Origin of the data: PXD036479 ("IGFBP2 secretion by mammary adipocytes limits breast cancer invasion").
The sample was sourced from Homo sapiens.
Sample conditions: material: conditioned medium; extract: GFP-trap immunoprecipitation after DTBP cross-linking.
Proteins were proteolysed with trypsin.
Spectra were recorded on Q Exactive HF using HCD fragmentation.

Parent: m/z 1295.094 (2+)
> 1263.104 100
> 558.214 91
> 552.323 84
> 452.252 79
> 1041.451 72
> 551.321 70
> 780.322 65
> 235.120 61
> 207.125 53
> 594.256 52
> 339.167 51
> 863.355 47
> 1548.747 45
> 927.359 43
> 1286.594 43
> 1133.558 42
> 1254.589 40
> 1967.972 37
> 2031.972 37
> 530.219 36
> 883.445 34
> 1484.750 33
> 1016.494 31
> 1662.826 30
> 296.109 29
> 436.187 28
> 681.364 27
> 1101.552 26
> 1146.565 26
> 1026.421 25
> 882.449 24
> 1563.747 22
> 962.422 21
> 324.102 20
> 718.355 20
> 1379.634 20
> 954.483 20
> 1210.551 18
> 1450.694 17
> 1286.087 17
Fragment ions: 436.187 [y3], 594.256 [y5], 780.322 [y7], 927.359 [y8], 1026.421 [y9], 1210.551 [y11], 1548.747 [y14], 2031.972 [y19], 1016.494 [y19 2+], 1133.558 [y21 2+], 324.102 [b2], 558.214 [b4], 1041.451 [b9], 1379.634 [b12], 1450.694 [b13], 1563.747 [b14], 1662.826 [b15], 863.355 [y8-CH4SO], 962.422 [y9-CH4SO], 1484.750 [y14-CH4SO], 1967.972 [y19-CH4SO], 1101.552 [y21-CH4SO 2+], 296.109 [a2], 530.219 [a4], 1263.104 [precursor-CH4SO 2+], 1286.087 [precursor-H2O 2+], 1286.594 [precursor-NH3 2+], 207.125 [int. PH-CO], 235.120 [int. PH]
Best candidate: C(+57.02)YPHPGSELPLQALVM(+15.99)GEGTC(+57.02)EK
Match confidence: 90%
Other possibilities: none
Molecular formula: C110H173N29O37S3
Cleavages seen: 10 of 22
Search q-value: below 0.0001
Protein match: Insulin-like growth factor-binding protein 2 (IGFBP2, P18065)
Protein's organism: Homo sapiens
Observed mass: 2588.173 Da
Order taken from the database: C1-Y2, P3-H4, P5-L9, P10-Q12, G17-E18, G19-T20, C21-K23